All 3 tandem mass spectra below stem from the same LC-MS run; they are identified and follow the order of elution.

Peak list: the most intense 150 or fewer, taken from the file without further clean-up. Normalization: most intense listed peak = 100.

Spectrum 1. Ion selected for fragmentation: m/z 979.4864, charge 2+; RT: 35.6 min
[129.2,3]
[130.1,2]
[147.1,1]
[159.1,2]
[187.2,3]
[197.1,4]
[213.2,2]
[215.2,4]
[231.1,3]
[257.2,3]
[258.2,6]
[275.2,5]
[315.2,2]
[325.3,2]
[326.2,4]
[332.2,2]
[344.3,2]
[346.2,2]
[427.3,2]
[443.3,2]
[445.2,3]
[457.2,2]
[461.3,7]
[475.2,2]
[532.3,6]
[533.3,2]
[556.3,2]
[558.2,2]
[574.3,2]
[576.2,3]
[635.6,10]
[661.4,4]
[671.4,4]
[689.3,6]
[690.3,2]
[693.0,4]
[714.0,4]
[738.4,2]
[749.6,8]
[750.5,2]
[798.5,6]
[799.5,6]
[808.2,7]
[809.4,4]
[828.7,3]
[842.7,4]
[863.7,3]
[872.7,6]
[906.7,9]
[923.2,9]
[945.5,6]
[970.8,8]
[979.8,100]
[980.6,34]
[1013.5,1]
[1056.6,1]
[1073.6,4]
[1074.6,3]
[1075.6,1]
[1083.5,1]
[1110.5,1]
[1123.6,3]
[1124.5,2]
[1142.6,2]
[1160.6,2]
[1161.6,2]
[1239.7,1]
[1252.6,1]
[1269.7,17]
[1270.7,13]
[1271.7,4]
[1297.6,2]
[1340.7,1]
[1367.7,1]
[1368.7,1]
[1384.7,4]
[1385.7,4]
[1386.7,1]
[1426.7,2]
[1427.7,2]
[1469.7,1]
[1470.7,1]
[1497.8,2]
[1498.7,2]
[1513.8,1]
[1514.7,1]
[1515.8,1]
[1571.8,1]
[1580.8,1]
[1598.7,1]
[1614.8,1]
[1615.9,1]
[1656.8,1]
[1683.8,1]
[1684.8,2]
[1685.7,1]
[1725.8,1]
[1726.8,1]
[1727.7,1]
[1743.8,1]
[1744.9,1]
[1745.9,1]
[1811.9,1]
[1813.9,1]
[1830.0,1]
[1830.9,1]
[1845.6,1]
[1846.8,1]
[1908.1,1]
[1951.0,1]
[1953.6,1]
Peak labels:
- 147.1: y1+ +K
- 275.2: y2+ +Q
- 461.3: y3+ +W
- 532.3: y4+ +A
- 661.4: y5+ +E
- 798.5: y6+ +H
- 945.5: y7+ +F
- 1073.6: y8+ +K
- 1269.7: y10+ +PV
- 635.6: y10++
- 1384.7: y11+ +D
- 693.0: y11++
- 1513.8: y12+ +E
- 1614.8: y13+ +T
- 808.2: y13++
- 1743.8: y14+ +E
- 872.7: y14++
- 923.2: y15++ +T
- 215.2: b2+ +IT
- 344.3: b3+ +E
- 445.2: b4+ +T
- 574.3: b5+ +E
- 689.3: b6+ +D
- 1013.5: b9+ +PVK
- 1160.6: b10+ +F
- 1297.6: b11+ +H
- 1426.7: b12+ +E
- 714.0: b12++
- 1497.8: b13+ +A
- 749.6: b13++
- 1683.8: b14+ +W
- 1811.9: b15+ +Q
- 906.7: b15++
- 129.2: y1-H2O+
- 257.2: y2-H2O+
- 258.2: y2-NH3+
- 443.3: y3-H2O+
- 1056.6: y8-NH3+
- 1252.6: y10-NH3+
- 1367.7: y11-NH3+
- 1725.8: y14-H2O+
- 197.1: b2-H2O+
- 326.2: b3-H2O+
- 427.3: b4-H2O+
- 556.3: b5-H2O+
- 671.4: b6-H2O+
- 1142.6: b10-H2O+
- 187.2: a2+
- 1469.7: a13+
- 970.8: prec-H2O++
- 159.1: immonium W
- 533.3: y4+ isotope
- 690.3: b6+ isotope
- 1074.6: y8+ isotope
- 1161.6: b10+ isotope
- 1270.7: y10+ isotope
- 1368.7: y11-NH3+ isotope
- 1385.7: y11+ isotope
- 1427.7: b12+ isotope
- 1498.7: b13+ isotope
- 1514.7: y12+ isotope
- 1615.9: y13+ isotope
- 1684.8: b14+ isotope
- 1726.8: y14-H2O+ isotope
- 1744.9: y14+ isotope
ID: ITETEDPVKFHEAWQK
Estimated probability: 99%
Calculated mass: 1956.9581 Da; Protein's organism: Homo sapiens

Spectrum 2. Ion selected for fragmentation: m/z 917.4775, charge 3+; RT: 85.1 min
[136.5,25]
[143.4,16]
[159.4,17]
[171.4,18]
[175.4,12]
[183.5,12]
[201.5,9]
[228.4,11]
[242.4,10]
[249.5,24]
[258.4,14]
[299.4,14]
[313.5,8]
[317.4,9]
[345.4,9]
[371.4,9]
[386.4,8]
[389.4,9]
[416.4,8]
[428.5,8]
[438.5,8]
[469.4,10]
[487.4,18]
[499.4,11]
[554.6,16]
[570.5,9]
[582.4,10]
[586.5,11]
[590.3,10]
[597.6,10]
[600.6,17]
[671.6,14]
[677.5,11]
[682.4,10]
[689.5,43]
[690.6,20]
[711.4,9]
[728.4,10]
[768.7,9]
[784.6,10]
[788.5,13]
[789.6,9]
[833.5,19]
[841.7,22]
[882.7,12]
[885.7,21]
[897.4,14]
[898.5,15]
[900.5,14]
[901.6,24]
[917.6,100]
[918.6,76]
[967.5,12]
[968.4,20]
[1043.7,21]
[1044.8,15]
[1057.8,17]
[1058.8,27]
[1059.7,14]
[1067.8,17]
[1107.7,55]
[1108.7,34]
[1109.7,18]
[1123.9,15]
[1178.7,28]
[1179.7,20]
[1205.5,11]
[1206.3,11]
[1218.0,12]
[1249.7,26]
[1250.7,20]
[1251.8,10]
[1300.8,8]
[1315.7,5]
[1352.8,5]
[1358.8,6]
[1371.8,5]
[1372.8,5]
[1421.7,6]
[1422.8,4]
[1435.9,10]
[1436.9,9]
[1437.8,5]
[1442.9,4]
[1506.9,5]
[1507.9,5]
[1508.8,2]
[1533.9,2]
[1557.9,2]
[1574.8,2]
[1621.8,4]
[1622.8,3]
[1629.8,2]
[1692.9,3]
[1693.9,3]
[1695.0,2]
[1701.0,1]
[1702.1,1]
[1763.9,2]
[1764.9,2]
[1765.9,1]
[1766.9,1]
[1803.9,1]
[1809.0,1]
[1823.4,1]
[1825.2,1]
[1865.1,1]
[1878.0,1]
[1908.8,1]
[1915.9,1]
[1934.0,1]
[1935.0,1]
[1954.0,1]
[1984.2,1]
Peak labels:
- 438.5: y3+ +YKK
- 897.4: y7+
- 1107.7: y9+ +PI
- 554.6: y9++
- 1178.7: y10+ +A
- 1249.7: y11+ +A
- 1435.9: y12+ +W
- 1506.9: y13+ +A
- 1621.8: y14+ +D
- 1692.9: y15+ +A
- 1763.9: y16+ +A
- 882.7: y16++
- 1934.0: y18+ +GL
- 967.5: y18++
- 1123.9: y21++ +LQA
- 1218.0: y23++ +ST
- 317.4: b3+ +STQ
- 1058.8: b11+
- 1315.7: b14+ +ADA
- 386.4: b4-H2O+
- 728.4: b7-H2O+
- 136.5: immonium Y
- 159.4: immonium W
- 1059.7: b11+ isotope
- 1108.7: y9+ isotope
- 1179.7: y10+ isotope
- 1250.7: y11+ isotope
- 1436.9: y12+ isotope
- 1507.9: y13+ isotope
- 1622.8: y14+ isotope
- 1693.9: y15+ isotope
- 1764.9: y16+ isotope
- 1935.0: y18+ isotope
ID: STQSTLQAGLAADAWAAPIAM[Oxidation]QIYKK
Estimated probability: 99%
Calculated mass: 2749.4109 Da; Protein's organism: Homo sapiens

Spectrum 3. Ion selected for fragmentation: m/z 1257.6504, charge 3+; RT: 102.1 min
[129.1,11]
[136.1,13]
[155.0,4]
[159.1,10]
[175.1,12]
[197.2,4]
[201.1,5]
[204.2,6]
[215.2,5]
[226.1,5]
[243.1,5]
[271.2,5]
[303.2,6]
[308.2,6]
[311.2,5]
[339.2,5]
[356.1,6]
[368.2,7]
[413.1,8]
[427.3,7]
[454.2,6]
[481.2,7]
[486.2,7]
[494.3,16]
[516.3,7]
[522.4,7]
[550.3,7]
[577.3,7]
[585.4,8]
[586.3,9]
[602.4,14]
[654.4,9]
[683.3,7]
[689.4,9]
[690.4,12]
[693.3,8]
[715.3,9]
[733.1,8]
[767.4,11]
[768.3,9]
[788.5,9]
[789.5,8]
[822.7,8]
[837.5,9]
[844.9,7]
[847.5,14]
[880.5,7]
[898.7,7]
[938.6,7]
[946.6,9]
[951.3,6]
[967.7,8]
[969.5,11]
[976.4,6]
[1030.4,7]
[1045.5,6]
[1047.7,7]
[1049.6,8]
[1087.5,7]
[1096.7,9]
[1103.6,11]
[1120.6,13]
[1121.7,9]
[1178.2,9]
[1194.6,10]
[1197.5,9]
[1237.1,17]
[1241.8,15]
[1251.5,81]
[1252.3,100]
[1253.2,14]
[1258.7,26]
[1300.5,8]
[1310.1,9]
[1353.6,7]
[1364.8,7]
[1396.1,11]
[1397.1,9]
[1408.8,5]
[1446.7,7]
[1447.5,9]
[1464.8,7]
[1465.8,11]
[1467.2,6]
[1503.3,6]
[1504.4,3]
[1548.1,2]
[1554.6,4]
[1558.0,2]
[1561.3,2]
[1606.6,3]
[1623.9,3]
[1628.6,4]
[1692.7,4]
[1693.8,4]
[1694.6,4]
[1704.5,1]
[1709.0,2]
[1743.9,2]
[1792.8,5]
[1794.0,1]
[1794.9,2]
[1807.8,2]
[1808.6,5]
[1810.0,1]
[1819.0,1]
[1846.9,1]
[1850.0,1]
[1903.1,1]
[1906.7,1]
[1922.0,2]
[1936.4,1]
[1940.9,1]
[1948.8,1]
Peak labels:
- 175.1: y1+ +R
- 303.2: y2+ +K
- 602.4: y4+ +WI
- 788.5: y6+ +SV
- 1049.6: y8+ +NF
- 1120.6: y9+ +A
- 1792.8: y17+
- 1251.5: y24++
- 1396.1: y27++ +SSD
- 356.1: b4+
- 413.1: b5+ +G
- 654.4: b7+ +LQ
- 767.4: b8+ +L
- 880.5: b9+ +L
- 1103.6: y9-NH3+
- 339.2: b4-NH3+
- 129.1: a2+
- 733.1: y13++ or b15++
- 159.1: immonium W
- 1121.7: y9+ isotope
- 1794.0: y17+ isotope
ID: VGQAGLQLLTSSDPPALDSQSAGITGADANFSVWIKR
Estimated probability: 99%
Calculated mass: 3769.9275 Da; Protein's organism: Homo sapiens

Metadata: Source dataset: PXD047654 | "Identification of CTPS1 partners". The sample was sourced from Homo sapiens. The study asks which proteins associate with the CTP synthetase CTPS1. GFP-tagged CTPS1 or GFP alone was stably expressed in CTPS1-knockout HEK293T cells and pulled down with anti-GFP beads for interactor identification by LC-MS/MS, with four independent samples per bait. The sample: strain: HEK293T; material: cells; extract: GFP-Trap immunoprecipitate, on-bead tryptic digest. The proteins had been digested by trypsin. Note that the data were acquired on Orbitrap Fusion with HCD fragmentation. Fragment masses are of low resolution, good to about 0.5 m/z.